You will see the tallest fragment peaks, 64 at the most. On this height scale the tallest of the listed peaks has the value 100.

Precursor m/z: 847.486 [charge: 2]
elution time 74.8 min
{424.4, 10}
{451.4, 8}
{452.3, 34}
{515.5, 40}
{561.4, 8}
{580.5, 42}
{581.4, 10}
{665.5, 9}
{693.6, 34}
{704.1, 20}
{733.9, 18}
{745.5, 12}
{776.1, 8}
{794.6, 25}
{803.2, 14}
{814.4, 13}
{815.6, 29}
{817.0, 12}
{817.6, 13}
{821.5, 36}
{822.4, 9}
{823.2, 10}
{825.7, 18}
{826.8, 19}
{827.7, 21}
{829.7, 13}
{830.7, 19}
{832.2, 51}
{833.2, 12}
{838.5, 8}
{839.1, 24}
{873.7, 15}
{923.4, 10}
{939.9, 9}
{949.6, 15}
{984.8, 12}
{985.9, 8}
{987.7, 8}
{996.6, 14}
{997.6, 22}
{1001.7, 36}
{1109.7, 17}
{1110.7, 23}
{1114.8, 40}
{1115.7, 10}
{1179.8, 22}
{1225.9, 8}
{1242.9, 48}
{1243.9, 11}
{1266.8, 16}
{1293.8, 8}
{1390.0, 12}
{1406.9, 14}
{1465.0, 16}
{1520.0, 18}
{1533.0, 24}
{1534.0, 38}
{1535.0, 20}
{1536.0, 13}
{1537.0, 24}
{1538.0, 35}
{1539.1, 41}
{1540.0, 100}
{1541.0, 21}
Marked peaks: 424.4: a1, 452.3: b1, 515.5: y4, 580.5: b2, 581.4: b2 isotope, 665.5: a3, 693.6: b3, 745.5: y6, 821.5: b4, 822.4: b4 isotope, 838.5: p-H2O++, 873.7: y7, 949.6: b5, 1001.7: y8, 1114.8: y9, 1115.7: y9 isotope, 1179.8: b7, 1225.9: y10-NH3, 1242.9: y10, 1243.9: y10 isotope, 1293.8: b8, 1390.0: b9-NH3, 1406.9: b9, 1520.0: b10
Putative peptide: [+304.2071]-FQIQQTENIIR [99%]
PTMs: a TMTpro tag on the N-terminus
Chemical formula: C69[13C]7H125N19[15N]2O22
Cleavages seen: 9 of 10
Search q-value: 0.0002
Source protein: Nesprin-1 (SYNE1, Q8NF91)
Protein positions: 8347-8357
Organism: Homo sapiens
Observed mass: 1692.957 Da

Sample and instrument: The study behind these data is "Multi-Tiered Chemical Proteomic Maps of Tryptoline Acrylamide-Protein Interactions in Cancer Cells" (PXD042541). The material is from Homo sapiens. Proteins were subjected to digestion with trypsin. Fragmentation was carried out by CID. Expect fragment mass errors of up to 0.5 m/z.